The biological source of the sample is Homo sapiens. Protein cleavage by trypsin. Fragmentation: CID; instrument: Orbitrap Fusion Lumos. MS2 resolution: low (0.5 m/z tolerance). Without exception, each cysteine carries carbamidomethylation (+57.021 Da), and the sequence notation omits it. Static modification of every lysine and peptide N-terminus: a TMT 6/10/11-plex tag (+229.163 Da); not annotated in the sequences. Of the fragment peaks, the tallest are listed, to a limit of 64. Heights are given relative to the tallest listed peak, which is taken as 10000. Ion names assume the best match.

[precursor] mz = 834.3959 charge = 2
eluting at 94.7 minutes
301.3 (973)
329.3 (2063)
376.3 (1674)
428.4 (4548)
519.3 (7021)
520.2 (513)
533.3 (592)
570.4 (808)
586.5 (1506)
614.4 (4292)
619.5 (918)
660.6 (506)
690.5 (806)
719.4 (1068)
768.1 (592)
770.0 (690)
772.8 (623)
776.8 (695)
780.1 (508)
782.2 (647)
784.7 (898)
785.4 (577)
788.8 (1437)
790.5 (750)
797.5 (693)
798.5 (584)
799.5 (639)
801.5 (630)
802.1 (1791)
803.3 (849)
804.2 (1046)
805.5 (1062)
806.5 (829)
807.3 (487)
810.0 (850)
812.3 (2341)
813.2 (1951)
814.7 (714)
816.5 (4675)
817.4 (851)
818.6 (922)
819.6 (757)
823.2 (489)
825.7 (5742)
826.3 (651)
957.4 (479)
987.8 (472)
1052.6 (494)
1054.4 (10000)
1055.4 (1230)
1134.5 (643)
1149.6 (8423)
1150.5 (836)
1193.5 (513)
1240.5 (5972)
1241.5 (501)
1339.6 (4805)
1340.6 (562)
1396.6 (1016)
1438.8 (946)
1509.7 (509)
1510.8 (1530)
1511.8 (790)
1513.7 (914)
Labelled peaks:
* 519.3 = y4
* 957.4 = y7 +CYD
* 1054.4 = y8 +P
* 1240.5 = y9 +W
* 1339.6 = y10 +V
* 329.3 = b1 +V
* 428.4 = b2 +V
* 614.4 = b3 +W
* 1149.6 = b7
* 1396.6 = b9 +SC
* 301.3 = a1
* 586.5 = a3
* 825.7 = precursor-H2O++
* 520.2 = y4 13C
* 1055.4 = y8 13C
* 1150.5 = b7 13C
* 1241.5 = y9 13C
* 1340.6 = y10 13C
Proposed peptides: {"VVWPCYDSCPR": 0.99}
Explained intensity: 58%; Source protein: Myotubularin-related protein 5 (SBF1, O95248); Residues: 1635-1645; Taxon: Homo sapiens; Neutral mass: 1666.777 Da